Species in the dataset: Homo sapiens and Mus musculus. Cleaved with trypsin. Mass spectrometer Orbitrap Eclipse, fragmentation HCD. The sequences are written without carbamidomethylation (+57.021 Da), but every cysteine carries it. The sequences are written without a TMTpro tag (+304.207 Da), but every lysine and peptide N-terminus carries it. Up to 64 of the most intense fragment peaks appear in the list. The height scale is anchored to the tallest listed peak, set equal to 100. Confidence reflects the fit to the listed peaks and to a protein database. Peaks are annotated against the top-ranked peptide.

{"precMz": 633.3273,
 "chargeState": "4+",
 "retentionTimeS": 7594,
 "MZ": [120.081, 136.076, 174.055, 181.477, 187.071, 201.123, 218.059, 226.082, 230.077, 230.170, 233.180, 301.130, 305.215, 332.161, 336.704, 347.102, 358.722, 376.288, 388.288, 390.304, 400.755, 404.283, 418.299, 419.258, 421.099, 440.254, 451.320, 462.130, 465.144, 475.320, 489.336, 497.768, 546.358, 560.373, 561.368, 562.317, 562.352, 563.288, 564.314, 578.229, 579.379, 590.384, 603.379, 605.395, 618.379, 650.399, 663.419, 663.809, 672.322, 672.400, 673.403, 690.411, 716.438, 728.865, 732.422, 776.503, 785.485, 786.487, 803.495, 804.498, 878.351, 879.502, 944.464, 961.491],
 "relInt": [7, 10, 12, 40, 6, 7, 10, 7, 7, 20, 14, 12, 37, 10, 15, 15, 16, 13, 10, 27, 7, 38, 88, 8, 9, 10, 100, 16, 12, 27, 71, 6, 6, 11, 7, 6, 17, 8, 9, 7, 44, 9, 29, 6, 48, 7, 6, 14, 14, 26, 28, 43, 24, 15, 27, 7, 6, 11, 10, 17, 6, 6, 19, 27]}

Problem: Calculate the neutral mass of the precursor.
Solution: Result 2529.280 Da; calc: (m/z − 1.00728) × 4.

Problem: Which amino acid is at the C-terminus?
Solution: Lysine, written K.

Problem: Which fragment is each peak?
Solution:
451.320	y1
579.379	y2
716.438	y3
358.722	y3++
879.502	y4
440.254	y4++
497.768	y5++
563.288	y6++
672.322	y7++
728.865	y8++
418.299	b1
489.336	b2
618.379	b3
732.422	b4
961.491	b6
561.368	y2-H2O
562.352	y2-NH3
663.809	y7-NH3++
944.464	b6-NH3
390.304	a1
590.384	a3
230.077	int ND
301.130	int YH
332.161	int LW[+31.9898]
465.144	int W[+31.9898]MD
578.229	int LW[+31.9898]MD
136.076	Y immonium
305.215	intact tag

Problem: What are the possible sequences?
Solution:
#1 IAENNDLLW[+31.9898]MDYHQK (prob. 90%)

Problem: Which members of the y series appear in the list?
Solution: y1, y2, y3, y4, y5, y6, y7 and y8.

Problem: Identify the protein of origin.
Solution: Myc box-dependent-interacting protein 1 (BIN1, O00499, Homo sapiens), residues 103 to 117 (other genes whose proteins hold it: 1).

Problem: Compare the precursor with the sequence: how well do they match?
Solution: The theoretical m/z is 633.3278, which gives an error of -0.7 ppm.